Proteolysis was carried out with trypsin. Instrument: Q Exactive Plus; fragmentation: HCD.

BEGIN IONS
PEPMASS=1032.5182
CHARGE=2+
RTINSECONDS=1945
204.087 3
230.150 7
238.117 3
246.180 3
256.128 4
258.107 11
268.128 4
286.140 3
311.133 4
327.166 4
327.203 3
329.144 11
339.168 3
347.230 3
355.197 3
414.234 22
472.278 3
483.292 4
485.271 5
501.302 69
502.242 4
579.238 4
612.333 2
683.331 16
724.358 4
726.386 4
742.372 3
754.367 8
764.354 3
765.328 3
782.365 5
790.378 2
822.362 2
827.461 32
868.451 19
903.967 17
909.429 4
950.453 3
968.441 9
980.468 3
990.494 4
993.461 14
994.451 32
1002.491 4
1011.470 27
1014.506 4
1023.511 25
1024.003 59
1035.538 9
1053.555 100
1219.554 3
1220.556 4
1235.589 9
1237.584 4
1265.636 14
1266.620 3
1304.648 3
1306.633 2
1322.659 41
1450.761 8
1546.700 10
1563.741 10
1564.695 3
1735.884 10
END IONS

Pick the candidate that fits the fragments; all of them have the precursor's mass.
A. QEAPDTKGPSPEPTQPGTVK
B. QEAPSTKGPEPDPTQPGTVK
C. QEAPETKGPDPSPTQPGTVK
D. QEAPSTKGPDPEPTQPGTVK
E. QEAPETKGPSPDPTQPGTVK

Option D. The b and y ions that match come to 14 for A, 16 for B, 12 for C, 18 for D and 12 for E.

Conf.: 0.99
Ion assignments: 246.18 [y2] | 347.23 [y3] | 501.30 [y5] | 827.46 [y8] | 1053.56 [y10] | 1265.64 [y12] | 1322.66 [y13] | 1450.76 [y14] | 1735.88 [y17] | 868.45 [y17++] | 903.97 [y18++] | 258.11 [b2] | 329.14 [b3] | 742.37 [b7] | 1011.47 [b10] | 1237.58 [b12] | 1563.74 [b15] | 782.37 [b15++] | 483.29 [y5-H2O] | 612.33 [y6-NH3] | 1035.54 [y10-H2O] | 1304.65 [y13-H2O] | 311.13 [b3-H2O] | 724.36 [b7-H2O] | 993.46 [b10-H2O] | 994.45 [b10-NH3] | 1219.55 [b12-H2O] | 1220.56 [b12-NH3] | 1546.70 [b15-NH3] | 950.45 [b19-H2O++] | 1023.51 [precursor-H2O++] | 1024.00 [precursor-NH3++] | 230.15 [internal-TK] | 238.12 [internal-APS-H2O] | 256.13 [internal-APS] | 268.13 [internal-PST-H2O] | 286.14 [internal-PST] | 327.17 [internal-PTQ] | 355.20 [internal-PGTV] | 414.23 [internal-PSTK]